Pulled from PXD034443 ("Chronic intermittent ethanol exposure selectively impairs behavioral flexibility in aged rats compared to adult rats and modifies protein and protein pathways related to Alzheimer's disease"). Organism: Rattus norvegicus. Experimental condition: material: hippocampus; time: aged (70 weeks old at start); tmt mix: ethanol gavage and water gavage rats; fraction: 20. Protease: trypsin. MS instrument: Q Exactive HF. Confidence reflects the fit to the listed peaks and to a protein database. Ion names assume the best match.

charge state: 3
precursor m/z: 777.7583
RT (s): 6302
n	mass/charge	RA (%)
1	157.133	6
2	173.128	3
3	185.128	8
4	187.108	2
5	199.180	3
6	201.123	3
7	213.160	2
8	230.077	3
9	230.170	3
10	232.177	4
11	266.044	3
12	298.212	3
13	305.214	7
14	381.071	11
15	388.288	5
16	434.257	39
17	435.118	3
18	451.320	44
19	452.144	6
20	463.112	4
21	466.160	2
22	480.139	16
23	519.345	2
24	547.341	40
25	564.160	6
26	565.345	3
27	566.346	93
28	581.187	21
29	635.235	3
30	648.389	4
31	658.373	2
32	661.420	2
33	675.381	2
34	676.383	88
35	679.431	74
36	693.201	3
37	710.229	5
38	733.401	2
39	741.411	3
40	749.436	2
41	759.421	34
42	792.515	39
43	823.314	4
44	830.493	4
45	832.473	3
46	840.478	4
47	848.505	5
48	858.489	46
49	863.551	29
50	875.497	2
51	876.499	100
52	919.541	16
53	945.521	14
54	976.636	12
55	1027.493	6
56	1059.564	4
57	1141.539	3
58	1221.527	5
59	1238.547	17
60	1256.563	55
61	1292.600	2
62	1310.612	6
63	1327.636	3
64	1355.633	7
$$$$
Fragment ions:
mz,ion
451.32,y1+
566.35,y2+
679.43,y3+
792.52,y4+
863.55,y5+
976.64,y6+
434.26,b1+
547.34,b2+
676.38,b3+
876.50,b5+
1027.49,b6+
1141.54,b7+
1256.56,b8+
1355.63,b9+
661.42,y3-H2O+
658.37,b3-H2O+
759.42,b4-H2O+
858.49,b5-H2O+
1238.55,b8-H2O+
519.35,a2+
648.39,a3+
848.51,a5+
1327.64,a9+
157.13,int(LA-CO)
173.13,int(TV-CO)
185.13,int(LA)
201.12,int(TV)
213.16,int(VL)
230.08,int(ND)
266.04,int(C[Trioxidation]N)
298.21,int(LAL)
381.07,int(C[Trioxidation]ND)
466.16,int(TVC[Trioxidation]N)
480.14,int(VC[Trioxidation]ND)
305.21,intact tag
Peptide: [TMTpro]-ELETVC[Trioxidation]NDVLALLDK[TMTpro]
Match confidence: probable, 90%
Modified residues: a TMTpro tag on the N-terminus, trioxidation on C6 and a TMTpro tag on K15
Chemical formula: C88[13C]14H173N19[15N]4O35S
Mass error: -0.2 ppm
Bond coverage: 13 of 14
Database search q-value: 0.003
Organism: Rattus norvegicus
Measured neutral mass: 2330.253 Da